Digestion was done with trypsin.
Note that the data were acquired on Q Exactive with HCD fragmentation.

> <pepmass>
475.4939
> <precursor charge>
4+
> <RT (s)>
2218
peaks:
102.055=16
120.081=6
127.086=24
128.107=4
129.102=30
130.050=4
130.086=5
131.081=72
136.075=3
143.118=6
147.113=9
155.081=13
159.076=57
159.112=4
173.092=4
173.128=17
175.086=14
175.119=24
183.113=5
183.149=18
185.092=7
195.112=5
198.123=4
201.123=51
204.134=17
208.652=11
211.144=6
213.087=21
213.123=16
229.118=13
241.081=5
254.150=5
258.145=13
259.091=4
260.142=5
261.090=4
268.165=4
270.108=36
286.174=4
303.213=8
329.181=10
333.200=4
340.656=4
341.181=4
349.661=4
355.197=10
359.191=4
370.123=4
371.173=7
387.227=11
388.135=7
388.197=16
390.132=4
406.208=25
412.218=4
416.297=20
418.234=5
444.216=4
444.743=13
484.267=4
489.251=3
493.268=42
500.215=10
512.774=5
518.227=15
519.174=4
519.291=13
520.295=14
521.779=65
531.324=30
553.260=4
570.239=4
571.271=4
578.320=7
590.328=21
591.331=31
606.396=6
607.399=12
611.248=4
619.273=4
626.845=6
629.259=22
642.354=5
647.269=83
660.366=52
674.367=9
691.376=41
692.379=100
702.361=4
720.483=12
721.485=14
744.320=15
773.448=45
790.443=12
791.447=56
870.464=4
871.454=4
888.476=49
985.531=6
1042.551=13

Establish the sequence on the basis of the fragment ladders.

The precursor is at m/z 475.4939, its charge is 4+, and its neutral mass is 1897.946 Da.

The y series is read from the C-terminus and starts from water plus a proton (19.018):
y1 175.119: +156.101 = R
y2 303.213: +128.094 = K
y3 416.297: +113.084 = L/I
y4 531.324: +115.027 = D
y5 660.366: +129.042 = E
y6 773.448: +113.082 = L/I
y7 888.476: +115.028 = D
y8 985.531: +97.055 = P
y9 1042.551: +57.020 = G
Subtract the last y ion from the whole peptide (MH+): 856.40 = an unresolved gap

Start at 1.007 (a proton) and follow the b series from the N-terminus:
b2 260.142: +259.135 = a gap that could be K + M
b4 518.227: +258.085 = a mass that would fit E + E
b5 647.269: +129.042 = E
b6 744.320: +97.051 = P

Joining the ladders at b 744.320 and y 1042.551: 113.09 = L/I

So far the sequence reads <gap 259.135><gap 258.085>EPLGPDLEDLKR, with masses in place of the unread parts. L is written for L/I.

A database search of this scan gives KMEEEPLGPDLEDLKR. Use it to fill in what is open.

KM weighs 259.135, for the gap of 259.135.
EE weighs 258.085, for the gap of 258.085.
The whole peptide comes to 1897.946 Da, against 1897.946 measured.

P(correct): 99%
Peak labels: 175.119 is y1 | 303.213 is y2 | 416.297 is y3 | 208.652 is y3++ | 531.324 is y4 | 660.366 is y5 | 773.448 is y6 | 387.227 is y6++ | 888.476 is y7 | 444.743 is y7++ | 985.531 is y8 | 493.268 is y8++ | 329.181 is y8+++ | 1042.551 is y9 | 521.779 is y9++ | 578.320 is y10++ | 626.845 is y11++ | 418.234 is y11+++ | 260.142 is b2 | 518.227 is b4 | 647.269 is b5 | 744.320 is b6 | 642.354 is y5-H2O | 870.464 is y7-H2O | 871.454 is y7-NH3 | 484.267 is y8-H2O++ | 512.774 is y9-H2O++ | 371.173 is b3-H2O | 500.215 is b4-H2O | 629.259 is b5-H2O | 619.273 is a5 | 127.086 is internal GP-CO | 155.081 is internal GP | 183.149 is internal PL-CO | 185.092 is internal PD-CO | 201.123 is internal DL-CO | 211.144 is internal PL | 213.087 is internal PD | 229.118 is internal DL | 241.081 is internal EE-H2O | 259.091 is internal EE | 261.090 is internal ME | 268.165 is internal PLG | 270.108 is internal GPD | 370.123 is internal EEE-H2O | 388.135 is internal EEE | 390.132 is internal MEE | 519.174 is internal MEEE | 570.239 is internal PDLED | 102.055 is immonium E